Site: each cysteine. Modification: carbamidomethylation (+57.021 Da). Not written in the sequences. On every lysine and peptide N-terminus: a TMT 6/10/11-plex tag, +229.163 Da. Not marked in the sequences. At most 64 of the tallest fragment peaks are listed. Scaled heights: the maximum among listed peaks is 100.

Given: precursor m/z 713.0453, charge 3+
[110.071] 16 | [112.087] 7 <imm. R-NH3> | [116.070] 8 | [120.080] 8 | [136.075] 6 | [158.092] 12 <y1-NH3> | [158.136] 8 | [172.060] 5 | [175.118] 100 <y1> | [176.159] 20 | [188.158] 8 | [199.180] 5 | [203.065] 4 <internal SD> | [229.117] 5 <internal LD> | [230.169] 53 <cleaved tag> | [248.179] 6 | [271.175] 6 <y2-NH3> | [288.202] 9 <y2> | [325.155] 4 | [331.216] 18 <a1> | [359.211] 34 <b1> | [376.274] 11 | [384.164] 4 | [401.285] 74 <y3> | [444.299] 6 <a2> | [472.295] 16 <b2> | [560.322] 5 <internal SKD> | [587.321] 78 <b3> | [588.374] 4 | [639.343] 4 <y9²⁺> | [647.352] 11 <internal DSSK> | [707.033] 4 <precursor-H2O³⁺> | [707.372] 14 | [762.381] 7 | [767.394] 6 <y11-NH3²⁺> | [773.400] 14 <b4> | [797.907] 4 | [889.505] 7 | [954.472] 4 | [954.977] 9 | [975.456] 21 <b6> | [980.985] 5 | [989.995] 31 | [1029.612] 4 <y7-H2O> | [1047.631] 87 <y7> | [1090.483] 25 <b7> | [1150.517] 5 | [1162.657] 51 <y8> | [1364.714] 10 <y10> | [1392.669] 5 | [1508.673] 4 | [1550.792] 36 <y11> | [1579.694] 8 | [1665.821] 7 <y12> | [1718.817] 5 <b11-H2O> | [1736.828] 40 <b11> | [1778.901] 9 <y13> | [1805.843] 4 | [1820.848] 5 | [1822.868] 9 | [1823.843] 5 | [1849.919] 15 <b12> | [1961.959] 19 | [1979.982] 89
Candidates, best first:
- ELDWSDDSSKDLLR (99%)
Mods: only the fixed ones; Chemical formula: C87[13C]8H151N21[15N]2O32; Calculated monoisotopic mass: 2136.1105 Da; Precursor error: +1.7 ppm; Protein: Phosphodiesterase (NEMVEDRAFT_v1g110219, A7S9Q1); Position in protein: 702-715; Protein's organism: Nematostella vectensis; Neutral mass: 2136.114 Da; Order not shown by the fragments: S8-D11

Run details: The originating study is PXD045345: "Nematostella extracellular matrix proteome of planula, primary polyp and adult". Source species: Nematostella vectensis. The digesting enzyme was trypsin. These spectra were measured on Q Exactive.